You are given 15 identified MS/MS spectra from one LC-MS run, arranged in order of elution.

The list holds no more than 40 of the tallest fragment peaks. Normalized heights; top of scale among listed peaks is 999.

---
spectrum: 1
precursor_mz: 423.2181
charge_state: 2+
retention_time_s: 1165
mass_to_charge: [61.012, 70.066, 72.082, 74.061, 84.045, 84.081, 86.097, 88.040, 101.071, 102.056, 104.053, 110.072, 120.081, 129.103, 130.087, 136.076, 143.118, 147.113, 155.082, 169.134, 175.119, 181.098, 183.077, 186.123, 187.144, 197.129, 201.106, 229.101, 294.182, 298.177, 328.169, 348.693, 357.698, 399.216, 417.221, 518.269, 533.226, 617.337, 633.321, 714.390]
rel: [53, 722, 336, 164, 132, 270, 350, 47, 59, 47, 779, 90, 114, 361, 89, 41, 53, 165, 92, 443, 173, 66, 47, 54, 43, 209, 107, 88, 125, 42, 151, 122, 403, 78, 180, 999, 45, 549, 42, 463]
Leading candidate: MPVTGNAR (firm)
Error: -1.0 ppm
Order taken from the database: G5-A7
Annotated peaks: 175.12 -> y_1; 417.22 -> y_4; 518.27 -> y_5; 617.34 -> y_6; 714.39 -> y_7; 357.70 -> y_7(2+); 229.10 -> b_2; 328.17 -> b_3; 348.69 -> y_7-18(2+); 201.11 -> a_2; 169.13 -> int. PV-28; 197.13 -> int. PV; 298.18 -> int. PVT; 70.07 -> immonium P; 72.08 -> immonium V; 74.06 -> immonium T; 104.05 -> immonium M

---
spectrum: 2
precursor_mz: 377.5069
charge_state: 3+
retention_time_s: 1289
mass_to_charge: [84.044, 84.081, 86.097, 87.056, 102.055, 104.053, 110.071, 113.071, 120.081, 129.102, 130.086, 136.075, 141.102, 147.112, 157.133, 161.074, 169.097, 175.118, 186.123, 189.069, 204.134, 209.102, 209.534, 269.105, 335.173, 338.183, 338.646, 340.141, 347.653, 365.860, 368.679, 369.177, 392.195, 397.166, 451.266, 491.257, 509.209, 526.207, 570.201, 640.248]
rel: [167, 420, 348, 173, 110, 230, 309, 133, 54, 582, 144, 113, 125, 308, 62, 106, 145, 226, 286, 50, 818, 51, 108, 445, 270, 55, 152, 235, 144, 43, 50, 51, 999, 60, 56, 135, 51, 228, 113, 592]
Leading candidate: MHAGENVGMGK (firm)
Error: -1.7 ppm
Order taken from the database: M1-H2
Annotated peaks: 147.11 -> y_1; 204.13 -> y_2; 335.17 -> y_3; 392.20 -> y_4; 491.26 -> y_5; 269.11 -> b_2; 340.14 -> b_3; 397.17 -> b_4; 526.21 -> b_5; 640.25 -> b_6; 129.10 -> y_1-18; 130.09 -> y_1-17; 186.12 -> y_2-18; 161.07 -> int. GM-28; 189.07 -> int. GM; 209.10 -> int. HA; 84.04 -> immonium E-18; 84.08 -> immonium K-17; 87.06 -> immonium N; 102.06 -> immonium E; 104.05 -> immonium M; 110.07 -> immonium H

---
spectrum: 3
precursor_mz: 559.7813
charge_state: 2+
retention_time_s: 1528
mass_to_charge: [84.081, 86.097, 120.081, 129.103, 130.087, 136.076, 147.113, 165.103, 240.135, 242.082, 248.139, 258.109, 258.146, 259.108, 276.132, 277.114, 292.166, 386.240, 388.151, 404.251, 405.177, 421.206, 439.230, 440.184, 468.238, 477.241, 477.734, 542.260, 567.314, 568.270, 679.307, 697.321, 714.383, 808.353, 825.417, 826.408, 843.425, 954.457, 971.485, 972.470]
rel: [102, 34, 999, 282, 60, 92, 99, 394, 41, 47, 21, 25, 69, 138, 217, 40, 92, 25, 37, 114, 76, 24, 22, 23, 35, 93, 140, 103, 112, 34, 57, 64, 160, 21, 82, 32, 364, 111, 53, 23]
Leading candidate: FQEFYKEK (firm)
Error: +3.2 ppm
Order taken from the database: K6-E7
Annotated peaks: 147.11 -> y_1; 404.25 -> y_3; 567.31 -> y_4; 714.38 -> y_5; 843.43 -> y_6; 971.49 -> y_7; 276.13 -> b_2; 405.18 -> b_3; 129.10 -> y_1-18; 130.09 -> y_1-17; 258.15 -> y_2-18; 386.24 -> y_3-18; 825.42 -> y_6-18; 954.46 -> y_7-17; 477.24 -> y_7-18(2+); 477.73 -> y_7-17(2+); 259.11 -> b_2-17; 388.15 -> b_3-17; 248.14 -> a_2; 258.11 -> int. QE; 292.17 -> int. YK; 421.21 -> int. YKE; 440.18 -> int. EFY; 84.08 -> immonium K-17; 120.08 -> immonium F; 136.08 -> immonium Y

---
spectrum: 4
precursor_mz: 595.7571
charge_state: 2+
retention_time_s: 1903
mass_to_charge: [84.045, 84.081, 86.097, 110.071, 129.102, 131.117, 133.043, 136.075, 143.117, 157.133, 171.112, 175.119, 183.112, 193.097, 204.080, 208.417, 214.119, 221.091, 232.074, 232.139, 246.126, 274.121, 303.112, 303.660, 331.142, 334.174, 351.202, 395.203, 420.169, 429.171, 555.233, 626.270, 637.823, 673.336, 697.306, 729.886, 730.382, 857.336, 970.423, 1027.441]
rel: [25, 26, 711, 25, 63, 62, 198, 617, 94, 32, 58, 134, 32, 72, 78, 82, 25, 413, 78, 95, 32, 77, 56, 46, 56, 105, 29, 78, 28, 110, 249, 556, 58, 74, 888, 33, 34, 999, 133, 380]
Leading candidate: YGLC[Carbamidomethyl]AAC[Carbamidomethyl]YGR (firm)
Error: -1.0 ppm
Order taken from the database: none
Annotated peaks: 175.12 -> y_1; 232.14 -> y_2; 395.20 -> y_3; 555.23 -> y_4; 626.27 -> y_5; 697.31 -> y_6; 857.34 -> y_7; 429.17 -> y_7(2+); 970.42 -> y_8; 1027.44 -> y_9; 221.09 -> b_2; 334.17 -> b_3; 193.10 -> a_2; 143.12 -> int. GL-28; 171.11 -> int. GL; 204.08 -> int. C[Carbamidomethyl]A-28; 232.07 -> int. C[Carbamidomethyl]A; 246.13 -> int. LC[Carbamidomethyl]-28; 274.12 -> int. LC[Carbamidomethyl]; 303.11 -> int. C[Carbamidomethyl]AA; 331.14 -> int. GLC[Carbamidomethyl]; 86.10 -> immonium L/I; 133.04 -> immonium C(cam); 136.08 -> immonium Y

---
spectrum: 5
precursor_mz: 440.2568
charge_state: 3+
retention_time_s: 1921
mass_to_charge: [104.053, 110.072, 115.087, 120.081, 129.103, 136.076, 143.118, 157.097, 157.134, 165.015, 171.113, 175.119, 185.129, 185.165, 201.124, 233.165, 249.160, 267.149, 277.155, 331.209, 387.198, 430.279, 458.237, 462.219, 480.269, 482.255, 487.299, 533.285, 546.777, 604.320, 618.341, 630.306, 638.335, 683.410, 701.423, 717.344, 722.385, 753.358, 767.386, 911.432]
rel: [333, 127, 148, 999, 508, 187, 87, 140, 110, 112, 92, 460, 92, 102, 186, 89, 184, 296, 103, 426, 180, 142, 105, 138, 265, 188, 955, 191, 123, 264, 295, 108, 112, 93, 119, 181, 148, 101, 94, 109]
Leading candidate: KIALSSTMGVGVR (good)
Error: +3.6 ppm
Order taken from the database: K1-T7, G11-V12
Annotated peaks: 175.12 -> y_1; 331.21 -> y_3; 430.28 -> y_4; 487.30 -> y_5; 618.34 -> y_6; 701.42 -> b_7; 683.41 -> b_7-18; 104.05 -> immonium M

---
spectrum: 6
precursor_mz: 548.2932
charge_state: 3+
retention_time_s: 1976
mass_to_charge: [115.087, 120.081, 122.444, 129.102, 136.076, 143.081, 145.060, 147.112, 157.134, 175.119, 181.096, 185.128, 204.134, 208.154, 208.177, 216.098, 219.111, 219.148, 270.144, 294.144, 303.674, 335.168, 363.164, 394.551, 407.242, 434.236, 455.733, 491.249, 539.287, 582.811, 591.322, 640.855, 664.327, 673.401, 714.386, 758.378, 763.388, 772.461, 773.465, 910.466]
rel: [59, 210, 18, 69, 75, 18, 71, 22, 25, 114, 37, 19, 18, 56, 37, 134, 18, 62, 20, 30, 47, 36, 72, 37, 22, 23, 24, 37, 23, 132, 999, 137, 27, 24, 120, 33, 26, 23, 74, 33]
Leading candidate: SGAFVPGIRPGEQTAR (good)
Error: -0.6 ppm
Order taken from the database: S1-G2, P6-R9, P10-A15
Annotated peaks: 175.12 -> y_1; 758.38 -> y_7; 591.32 -> y_11(2+); 640.86 -> y_12(2+); 714.39 -> y_13(2+); 145.06 -> b_2; 216.10 -> b_3; 363.16 -> b_4; 294.14 -> y_5-17(2+); 582.81 -> y_11-17(2+); 335.17 -> a_4; 219.11 -> int. AF; 120.08 -> immonium F

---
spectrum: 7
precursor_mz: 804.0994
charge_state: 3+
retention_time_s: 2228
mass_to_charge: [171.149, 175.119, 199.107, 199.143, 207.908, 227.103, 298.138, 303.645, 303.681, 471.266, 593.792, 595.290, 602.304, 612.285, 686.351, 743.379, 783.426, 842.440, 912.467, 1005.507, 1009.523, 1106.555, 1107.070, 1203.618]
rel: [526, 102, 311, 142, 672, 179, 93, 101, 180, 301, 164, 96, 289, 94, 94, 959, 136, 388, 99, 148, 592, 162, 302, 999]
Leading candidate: VVPEADAKLQGVPTYVGNTPQAR (good)
Error: +4.6 ppm
Order taken from the database: P3-V12, N18-T19, P20-A22
Annotated peaks: 175.12 -> y_1; 471.27 -> y_4; 686.35 -> y_6; 743.38 -> y_7; 842.44 -> y_8; 1005.51 -> y_9; 1106.56 -> y_10; 1203.62 -> y_11; 602.30 -> y_11(2+); 199.14 -> b_2; 593.79 -> y_11-17(2+); 171.15 -> a_2; 199.11 -> int. PT; 227.10 -> int. PE; 298.14 -> int. PEA

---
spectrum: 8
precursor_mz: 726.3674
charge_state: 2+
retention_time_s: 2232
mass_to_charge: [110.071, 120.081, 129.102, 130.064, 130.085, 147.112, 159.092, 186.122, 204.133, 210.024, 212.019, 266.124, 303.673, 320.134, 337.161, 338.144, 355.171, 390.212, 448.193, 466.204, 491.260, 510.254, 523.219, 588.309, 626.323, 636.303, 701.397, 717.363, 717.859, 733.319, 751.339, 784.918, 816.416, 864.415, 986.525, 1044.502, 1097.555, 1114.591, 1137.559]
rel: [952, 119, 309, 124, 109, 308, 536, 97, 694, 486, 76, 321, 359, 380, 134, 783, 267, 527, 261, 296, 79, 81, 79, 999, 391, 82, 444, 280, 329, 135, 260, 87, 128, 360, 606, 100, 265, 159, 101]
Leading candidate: EAHQGIDLPTWGK (firm)
Error: -0.2 ppm
Order taken from the database: E1-A2
Annotated peaks: 147.11 -> y_1; 204.13 -> y_2; 390.21 -> y_3; 491.26 -> y_4; 588.31 -> y_5; 701.40 -> y_6; 816.42 -> y_7; 986.53 -> y_9; 1114.59 -> y_10; 626.32 -> y_11(2+); 338.14 -> b_3; 466.20 -> b_4; 523.22 -> b_5; 636.30 -> b_6; 751.34 -> b_7; 864.42 -> b_8; 129.10 -> y_1-18; 130.09 -> y_1-17; 186.12 -> y_2-18; 1097.56 -> y_10-17; 320.13 -> b_3-18; 448.19 -> b_4-18; 733.32 -> b_7-18; 1044.50 -> b_10-18; 717.36 -> prec-18(2+); 717.86 -> prec-17(2+); 266.12 -> int. HQ; 337.16 -> int. AHQ; 110.07 -> immonium H; 159.09 -> immonium W

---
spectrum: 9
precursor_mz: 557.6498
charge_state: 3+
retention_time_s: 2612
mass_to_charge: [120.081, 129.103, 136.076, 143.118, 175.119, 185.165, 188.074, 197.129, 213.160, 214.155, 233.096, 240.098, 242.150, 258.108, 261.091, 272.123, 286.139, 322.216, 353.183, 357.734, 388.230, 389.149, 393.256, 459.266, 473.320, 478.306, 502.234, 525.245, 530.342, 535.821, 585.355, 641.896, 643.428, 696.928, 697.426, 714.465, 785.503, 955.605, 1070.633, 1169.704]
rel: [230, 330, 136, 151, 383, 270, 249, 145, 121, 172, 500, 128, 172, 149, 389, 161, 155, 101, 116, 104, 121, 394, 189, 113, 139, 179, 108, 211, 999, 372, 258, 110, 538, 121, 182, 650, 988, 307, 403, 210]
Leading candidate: MEQLVDGVAAIGALKR (good)
Error: +5.4 ppm
Order taken from the database: M1-E2, G7-K15
Annotated peaks: 175.12 -> y_1; 955.61 -> y_10; 478.31 -> y_10(2+); 1070.63 -> y_11; 535.82 -> y_11(2+); 1169.70 -> y_12; 585.36 -> y_12(2+); 641.90 -> y_13(2+); 261.09 -> b_2; 389.15 -> b_3; 502.23 -> b_4; 233.10 -> a_2; 242.15 -> int. VAA; 272.12 -> int. VDG

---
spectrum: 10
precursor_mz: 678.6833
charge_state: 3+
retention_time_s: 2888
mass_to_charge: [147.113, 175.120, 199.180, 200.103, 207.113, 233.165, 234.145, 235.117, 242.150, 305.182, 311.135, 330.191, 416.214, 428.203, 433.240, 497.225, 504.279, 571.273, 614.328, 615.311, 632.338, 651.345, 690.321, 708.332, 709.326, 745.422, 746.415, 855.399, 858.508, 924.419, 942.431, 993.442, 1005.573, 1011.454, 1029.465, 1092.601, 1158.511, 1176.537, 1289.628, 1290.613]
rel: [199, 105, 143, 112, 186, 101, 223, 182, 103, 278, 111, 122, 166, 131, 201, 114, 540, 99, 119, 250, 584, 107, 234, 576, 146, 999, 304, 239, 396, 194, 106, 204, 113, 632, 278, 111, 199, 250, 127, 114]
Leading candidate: HPLSASDFSSFLLQAQASK (firm)
Error: +3.1 ppm
Order taken from the database: H1-P2, L3-D7
Annotated peaks: 147.11 -> y_1; 234.15 -> y_2; 305.18 -> y_3; 433.24 -> y_4; 504.28 -> y_5; 632.34 -> y_6; 745.42 -> y_7; 858.51 -> y_8; 1005.57 -> y_9; 1092.60 -> y_10; 235.12 -> b_2; 708.33 -> b_7; 855.40 -> b_8; 428.20 -> b_8(2+); 942.43 -> b_9; 1029.47 -> b_10; 1176.54 -> b_11; 1289.63 -> b_12; 416.21 -> y_4-17; 614.33 -> y_6-18; 615.31 -> y_6-17; 330.19 -> b_3-18; 690.32 -> b_7-18; 924.42 -> b_9-18; 1011.45 -> b_10-18; 200.10 -> int. QA; 242.15 -> int. LQ; 571.27 -> int. PLSASD

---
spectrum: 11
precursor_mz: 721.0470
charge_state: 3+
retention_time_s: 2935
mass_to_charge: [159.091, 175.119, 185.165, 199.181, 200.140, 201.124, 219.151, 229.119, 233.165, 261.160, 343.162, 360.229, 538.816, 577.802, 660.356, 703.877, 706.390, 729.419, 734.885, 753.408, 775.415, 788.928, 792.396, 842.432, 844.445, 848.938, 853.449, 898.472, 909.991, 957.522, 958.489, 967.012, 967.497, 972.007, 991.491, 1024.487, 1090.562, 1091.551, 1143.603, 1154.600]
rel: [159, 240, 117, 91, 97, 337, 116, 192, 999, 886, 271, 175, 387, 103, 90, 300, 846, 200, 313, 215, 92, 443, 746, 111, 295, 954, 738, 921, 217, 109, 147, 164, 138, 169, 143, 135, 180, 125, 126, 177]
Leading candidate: DLNIEAVSAGDGIIEGIRYR (good)
Error: +0.8 ppm
Order taken from the database: D1-L2, A9-D11, G12-Y19
Annotated peaks: 175.12 -> y_1; 538.82 -> y_9(2+); 660.36 -> y_12(2+); 703.88 -> y_13(2+); 753.41 -> y_14(2+); 788.93 -> y_15(2+); 853.45 -> y_16(2+); 909.99 -> y_17(2+); 967.01 -> y_18(2+); 229.12 -> b_2; 343.16 -> b_3; 842.43 -> b_8; 844.45 -> y_16-18(2+); 201.12 -> a_2

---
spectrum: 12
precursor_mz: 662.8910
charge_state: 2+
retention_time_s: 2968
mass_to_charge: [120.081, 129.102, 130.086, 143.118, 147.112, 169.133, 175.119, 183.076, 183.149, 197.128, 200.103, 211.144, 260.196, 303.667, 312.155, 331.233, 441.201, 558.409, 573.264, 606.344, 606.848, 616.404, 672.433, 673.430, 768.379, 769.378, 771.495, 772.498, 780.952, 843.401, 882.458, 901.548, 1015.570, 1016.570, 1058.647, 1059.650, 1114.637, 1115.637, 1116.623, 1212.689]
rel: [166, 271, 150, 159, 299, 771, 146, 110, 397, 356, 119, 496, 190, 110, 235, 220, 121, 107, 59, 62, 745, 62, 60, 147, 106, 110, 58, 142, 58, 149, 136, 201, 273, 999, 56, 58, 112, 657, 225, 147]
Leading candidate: LPVDEVDLLALK (firm)
Error: +1.9 ppm
Order taken from the database: D4-E5
Annotated peaks: 147.11 -> y_1; 260.20 -> y_2; 331.23 -> y_3; 672.43 -> y_6; 771.50 -> y_7; 1015.57 -> y_9; 1114.64 -> y_10; 606.34 -> y_11(2+); 211.14 -> b_2; 768.38 -> b_7; 129.10 -> y_1-18; 130.09 -> y_1-17; 183.15 -> a_2; 312.16 -> int. PVD; 441.20 -> int. PVDE

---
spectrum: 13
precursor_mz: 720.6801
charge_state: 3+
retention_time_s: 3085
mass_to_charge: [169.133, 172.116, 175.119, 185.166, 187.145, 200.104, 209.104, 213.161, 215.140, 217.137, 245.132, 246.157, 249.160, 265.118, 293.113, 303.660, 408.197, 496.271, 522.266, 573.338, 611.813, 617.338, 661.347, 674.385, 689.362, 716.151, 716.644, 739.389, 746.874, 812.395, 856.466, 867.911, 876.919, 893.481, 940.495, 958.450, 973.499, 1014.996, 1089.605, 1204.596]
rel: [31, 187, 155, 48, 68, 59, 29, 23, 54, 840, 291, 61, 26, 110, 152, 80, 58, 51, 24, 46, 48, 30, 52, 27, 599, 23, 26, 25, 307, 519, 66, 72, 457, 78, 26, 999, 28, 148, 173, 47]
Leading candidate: MLYEMDGVTEELAREAFR (firm)
Error: +7.3 ppm
Order taken from the database: G7-E10, E11-R14, E15-F17
Annotated peaks: 175.12 -> y_1; 522.27 -> y_4; 496.27 -> y_8(2+); 689.36 -> y_12(2+); 746.87 -> y_13(2+); 812.40 -> y_14(2+); 876.92 -> y_15(2+); 958.45 -> y_16(2+); 1015.00 -> y_17(2+); 245.13 -> b_2; 408.20 -> b_3; 661.35 -> y_5-17; 1204.60 -> y_10-17; 867.91 -> y_15-18(2+); 217.14 -> a_2; 265.12 -> int. YE-28; 293.11 -> int. YE

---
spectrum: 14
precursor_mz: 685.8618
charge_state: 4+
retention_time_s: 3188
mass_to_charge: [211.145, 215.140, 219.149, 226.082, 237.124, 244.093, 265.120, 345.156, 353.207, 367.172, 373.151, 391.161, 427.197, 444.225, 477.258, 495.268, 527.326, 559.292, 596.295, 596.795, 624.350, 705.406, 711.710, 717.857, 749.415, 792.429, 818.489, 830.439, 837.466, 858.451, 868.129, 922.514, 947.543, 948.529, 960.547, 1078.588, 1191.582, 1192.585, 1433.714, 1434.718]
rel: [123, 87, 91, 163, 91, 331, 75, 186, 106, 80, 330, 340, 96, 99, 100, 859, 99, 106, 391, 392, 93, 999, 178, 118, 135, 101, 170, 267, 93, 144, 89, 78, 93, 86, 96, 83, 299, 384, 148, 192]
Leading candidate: ENFVPAAYRDLAFADLELPLPGGHK (good)
Error: +5.8 ppm
Order taken from the database: E1-N2, V4-E17, P19-L20, P21-K25
Annotated peaks: 495.27 -> y_5; 705.41 -> y_7; 353.21 -> y_7(2+); 818.49 -> y_8; 244.09 -> b_2; 391.16 -> b_3; 226.08 -> b_2-18; 373.15 -> b_3-18; 211.15 -> int. LP

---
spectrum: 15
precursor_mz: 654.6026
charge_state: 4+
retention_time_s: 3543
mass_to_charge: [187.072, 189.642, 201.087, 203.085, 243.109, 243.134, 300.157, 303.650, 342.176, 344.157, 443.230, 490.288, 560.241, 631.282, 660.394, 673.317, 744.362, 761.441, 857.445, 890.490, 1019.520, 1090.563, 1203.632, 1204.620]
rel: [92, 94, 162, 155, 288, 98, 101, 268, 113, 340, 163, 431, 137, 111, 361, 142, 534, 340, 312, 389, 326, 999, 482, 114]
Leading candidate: AMLEDIAILTGGQVIAEETGLTLEK (firm)
Error: +1.4 ppm
Order taken from the database: A1-M2, L3-D5, L9-I15, G20-L21, T22-K25
Annotated peaks: 490.29 -> y_4; 660.39 -> y_6; 761.44 -> y_7; 890.49 -> y_8; 1019.52 -> y_9; 1090.56 -> y_10; 203.09 -> b_2; 560.24 -> b_5; 673.32 -> b_6; 744.36 -> b_7; 857.45 -> b_8; 201.09 -> int. AE; 243.11 -> int. GGQ; 243.13 -> int. LE; 300.16 -> int. DIA; 342.18 -> int. GGQV; 344.16 -> int. TGGQ

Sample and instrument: The sample derives from Burkholderia sp. H5.7(2011). Experimental condition: strain: SRS-46; genome: SAMN08567954; material: cells; treatment: untreated (no uranium); dose: 0 µM uranium; time: 1 day; medium: 4 M medium with 0.04% yeast extract. Proteolysis: trypsin. The data come from Q Exactive.